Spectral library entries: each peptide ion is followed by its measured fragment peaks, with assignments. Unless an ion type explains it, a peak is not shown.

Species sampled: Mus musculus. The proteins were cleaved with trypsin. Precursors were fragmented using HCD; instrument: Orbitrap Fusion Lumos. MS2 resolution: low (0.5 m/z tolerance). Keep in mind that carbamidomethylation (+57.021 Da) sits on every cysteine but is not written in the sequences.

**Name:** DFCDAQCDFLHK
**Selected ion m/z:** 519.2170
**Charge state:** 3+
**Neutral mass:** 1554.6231
[110.11, 14] [imm(H)]
[120.21, 28] [imm(F)]
[129.22, 14] [y1-H2O]
[147.16, 15] [y1]
[235.31, 100] [a2]
[284.39, 18] [y2]
[397.30, 11] [y3]
[410.34, 10] [y6(2+)]
[567.60, 44] [y9(2+)]
[647.36, 82] [y10(2+)]
[659.39, 11] [y5]
Certainty: high